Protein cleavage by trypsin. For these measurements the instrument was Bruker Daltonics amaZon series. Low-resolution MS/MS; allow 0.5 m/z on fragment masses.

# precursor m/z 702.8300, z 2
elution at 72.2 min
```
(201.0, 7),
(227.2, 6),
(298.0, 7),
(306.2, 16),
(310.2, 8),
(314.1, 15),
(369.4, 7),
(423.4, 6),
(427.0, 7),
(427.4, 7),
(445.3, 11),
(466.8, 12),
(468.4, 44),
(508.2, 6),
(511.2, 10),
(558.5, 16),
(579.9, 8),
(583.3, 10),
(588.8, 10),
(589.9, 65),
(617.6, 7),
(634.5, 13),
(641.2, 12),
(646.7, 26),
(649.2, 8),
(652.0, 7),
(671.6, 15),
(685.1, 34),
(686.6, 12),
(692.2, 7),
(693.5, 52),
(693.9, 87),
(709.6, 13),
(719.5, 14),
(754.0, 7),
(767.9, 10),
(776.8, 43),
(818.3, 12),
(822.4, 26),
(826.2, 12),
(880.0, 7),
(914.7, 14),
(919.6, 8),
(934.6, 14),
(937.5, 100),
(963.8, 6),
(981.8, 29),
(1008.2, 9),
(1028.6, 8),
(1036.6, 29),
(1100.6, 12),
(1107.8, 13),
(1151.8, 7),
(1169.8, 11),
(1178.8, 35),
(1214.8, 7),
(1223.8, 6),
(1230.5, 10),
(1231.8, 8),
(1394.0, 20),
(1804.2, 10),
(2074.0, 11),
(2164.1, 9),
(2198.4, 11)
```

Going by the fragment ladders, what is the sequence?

The precursor m/z of 702.8300 at charge 2+ translates to a neutral mass of 1403.645 Da.

y-ion series, C-terminus onward, starting at 19.018 (water plus a proton):
y2 306.2: +287.2 = a gap, perhaps M + R, or T + W
y? 822.4: +516.2 = a stretch of undetermined residues
y? 937.5: +115.1 = D
y? 1036.6: +99.1 = V
y? 1178.8: +142.2 = a gap consistent with A + A
Mass difference, last y ion to MH+: 225.9 = a gap, perhaps E + P, or L/I + L/I

b series | from N-terminus | start H+ (1.007):
b2 227.2: +226.2 = a gap, perhaps E + P, or L/I + L/I
b4 369.4: +142.2 = a gap consistent with A + A
b5 468.4: +99.0 = V
b? 914.7: +446.3 = a stretch of undetermined residues
b? 1028.6: +113.9 = N
b? 1230.5: +201.9 = a gap, perhaps A + M, or D + S, or T + T
From the final b ion to the full peptide (MH+, water subtracted): 156.1 = R

Joining the ladders at b 914.7 and y 822.4: 331.4 = a stretch of undetermined residues
Joining the ladders at b 1028.6 and y 306.2: 70.9 = A
Joining the ladders at b 1230.5 and y 306.2: 131.0 = M

That gives [gap 226.2][gap 142.2]VD[gap 331.4]NAMR; these steps do not settle the rest.

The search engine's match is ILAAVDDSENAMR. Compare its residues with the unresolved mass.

226.2: IL, 226.168 by calculation
142.2: AA, 142.074 by calculation
331.4: DSE, 331.102 by calculation
The whole peptide comes to 1403.671 Da, against 1403.645 measured.

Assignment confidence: near certain, 99%
Fragment assignments: b2 227.2; y2 306.2; b4 369.4; b5 468.4; y11^2+ 589.9; y12^2+ 646.7; parent-H2O^2+ 693.9; y7 822.4; b9 914.7; y8 937.5; b10 1028.6; y9 1036.6; y11 1178.8; b12 1230.5